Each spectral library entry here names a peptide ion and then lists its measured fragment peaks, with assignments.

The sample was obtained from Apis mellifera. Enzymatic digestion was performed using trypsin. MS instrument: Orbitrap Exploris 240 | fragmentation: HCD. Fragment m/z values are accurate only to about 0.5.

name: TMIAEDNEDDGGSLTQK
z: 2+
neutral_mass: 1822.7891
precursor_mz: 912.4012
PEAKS
[138.08,52]
[147.18,109] y1
[157.19,482]
[158.16,38]
[173.17,74]
[175.25,35]
[185.20,206]
[186.21,39]
[201.18,98]
[202.16,34]
[205.18,805] a2
[205.50,44]
[206.12,74]
[207.19,37]
[215.14,37] b2-H2O
[217.20,69]
[230.18,110]
[233.09,999] b2
[233.57,34]
[234.17,108]
[244.19,35]
[245.17,71]
[257.27,62] y2-H2O
[258.25,124] y2-NH3
[262.21,34]
[275.27,144] y2
[284.18,52]
[285.16,33]
[286.21,74]
[297.17,32]
[301.20,44]
[302.18,90]
[314.22,61]
[315.17,36]
[316.18,63]
[317.22,34]
[323.26,49]
[328.21,56] b3-H2O
[331.20,38]
[341.13,87]
[342.18,50]
[345.21,42]
[346.23,217] b3
[347.18,42]
[359.16,71]
[371.32,40]
[376.30,269] y3
[377.29,65] y3 13C
[385.13,42]
[389.22,46] a4
[415.19,42]
[417.23,89] b4
[430.34,75]
[431.17,33]
[453.32,38]
[454.27,32]
[456.20,36]
[470.27,58]
[472.24,34]
[474.24,43]
[485.15,35]
[489.35,91] y4
[526.24,53]
[527.36,49]
[541.29,46]
[543.23,33]
[545.30,34]
[546.24,34]
[559.35,61] y5-NH3
[576.41,94] y5
[633.48,86] y6
[657.28,34]
[672.35,36] y7-H2O
[673.46,41] y7-NH3
[674.31,37]
[690.48,318] y7
[691.38,70] y7 13C
[805.43,104] y8
[806.46,65] y8 13C
[886.38,32] b8-H2O
[894.47,39]
[895.61,37]
[902.38,32]
[920.49,122] y9
[921.54,103]
[1049.69,54] y10
[1050.50,49]
[1163.68,65]
[1164.54,41]
[1261.70,40]
[1278.67,109] y12
[1279.75,117]
[1389.69,52] y13-H2O
[1390.69,42]
[1407.75,66] y13
[1408.75,68] y13 13C
[1461.65,38] y14-NH3
[1478.79,145] y14
[1479.75,111] y14 13C
[1480.71,33]
$$$$
Reliability: very high, 99%